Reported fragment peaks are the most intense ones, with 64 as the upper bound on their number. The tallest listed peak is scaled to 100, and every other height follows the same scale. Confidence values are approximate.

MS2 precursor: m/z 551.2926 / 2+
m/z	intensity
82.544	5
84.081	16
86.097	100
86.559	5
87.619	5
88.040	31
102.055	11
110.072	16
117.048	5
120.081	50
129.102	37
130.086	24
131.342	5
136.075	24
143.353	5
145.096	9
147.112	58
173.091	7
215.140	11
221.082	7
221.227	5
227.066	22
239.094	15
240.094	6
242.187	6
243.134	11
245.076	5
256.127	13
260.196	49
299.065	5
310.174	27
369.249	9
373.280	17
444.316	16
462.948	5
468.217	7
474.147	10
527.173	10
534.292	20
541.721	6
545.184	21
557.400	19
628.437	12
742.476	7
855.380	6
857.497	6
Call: [Formyl]-TDDNALAILK (very likely, 85%); something else (long shot, 15%)
Elemental formula: C47H80N12O18
Mass error: -0.6 ppm
Matched intensity: 63%
Cleavages seen: 8 of 9
Observed mass: 1100.571 Da
Stretches of unproven order: T1-D2
What each peak is:
84.081	Imm-K-NH3
86.097	Imm-L/I
88.040	Imm-D
102.055	a1
129.102	y1-H2O
130.086	y1-NH3
147.112	y1
227.066	b2-H2O
242.187	y2-H2O
245.076	b2
260.196	y2
369.249	int ALAI
373.280	y3
444.316	y4
474.147	b4
527.173	b5-H2O
545.184	b5
557.400	y5
628.437	y6
742.476	y7
857.497	y8

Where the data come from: The origin of the sample is Flavobacterium johnsoniae. Cells cross-linked with DSSO, lysed in DDM, anti-GFP agarose pull-down, short SDS-PAGE stacking, in-gel trypsin digest; nanoLC C18 50 cm, Q Exactive Plus, data-dependent top-10 HCD, label-free quantification. Recorded for this sample: strain: CJ1827 (streptomycin-resistant derivative of ATCC 17061); material: cell lysate; medium: Casitone Yeast Extract (CYE); extract: anti-GFP co-immunoprecipitation after DSSO cross-linking. The peptides result from digestion with trypsin. For these measurements the instrument was Q Exactive Plus. Note that fragments of known charge are reported as if singly charged.